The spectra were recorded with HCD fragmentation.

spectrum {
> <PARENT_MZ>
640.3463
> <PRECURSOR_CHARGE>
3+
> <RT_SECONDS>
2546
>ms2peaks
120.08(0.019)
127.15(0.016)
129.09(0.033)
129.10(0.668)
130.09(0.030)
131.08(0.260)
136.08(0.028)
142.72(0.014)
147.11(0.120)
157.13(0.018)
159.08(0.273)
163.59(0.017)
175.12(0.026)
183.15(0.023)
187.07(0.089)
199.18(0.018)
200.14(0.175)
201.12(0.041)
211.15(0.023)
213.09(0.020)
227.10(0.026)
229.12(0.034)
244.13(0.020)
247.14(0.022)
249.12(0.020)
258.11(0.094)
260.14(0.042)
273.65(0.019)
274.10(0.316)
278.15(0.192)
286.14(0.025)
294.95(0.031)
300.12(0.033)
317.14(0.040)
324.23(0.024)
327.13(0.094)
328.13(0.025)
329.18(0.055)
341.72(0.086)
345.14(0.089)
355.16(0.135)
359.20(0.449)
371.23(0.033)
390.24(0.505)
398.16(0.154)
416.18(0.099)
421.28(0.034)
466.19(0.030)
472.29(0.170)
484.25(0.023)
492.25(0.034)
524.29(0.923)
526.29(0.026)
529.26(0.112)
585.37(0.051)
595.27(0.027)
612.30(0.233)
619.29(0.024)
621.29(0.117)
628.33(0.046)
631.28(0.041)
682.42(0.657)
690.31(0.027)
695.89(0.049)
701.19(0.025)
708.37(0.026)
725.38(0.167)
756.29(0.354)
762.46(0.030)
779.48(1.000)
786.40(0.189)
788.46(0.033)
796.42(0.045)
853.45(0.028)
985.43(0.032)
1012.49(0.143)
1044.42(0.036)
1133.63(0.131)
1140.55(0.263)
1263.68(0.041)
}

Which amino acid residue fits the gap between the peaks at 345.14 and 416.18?
Taking the difference yields 71.04, in agreement with alanine (A), residue mass 71.04.

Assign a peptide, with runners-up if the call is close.
SADAALKEPEQPPLIPSR (near certain)

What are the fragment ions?
ion	m/z
y_1	175.12
y_3	359.20
y_4	472.29
y_5	585.37
y_6	682.42
y_6++	341.72
y_7	779.48
y_7++	390.24
y_10	1133.63
y_12++	695.89
b_2	159.08
b_3	274.10
b_4	345.14
b_5	416.18
b_6	529.26
b_7++	329.18
b_8	786.40
b_10	1012.49
b_11	1140.55
b_4-H2O	327.13
b_5-H2O	398.16
a_2	131.08
a_4	317.14
int. PL-CO	183.15
int. AD	187.07
int. PL	211.15
int. EP	227.10
int. EQ	258.11
int. PLI	324.23
int. PEQ	355.16
int. PPLI	421.28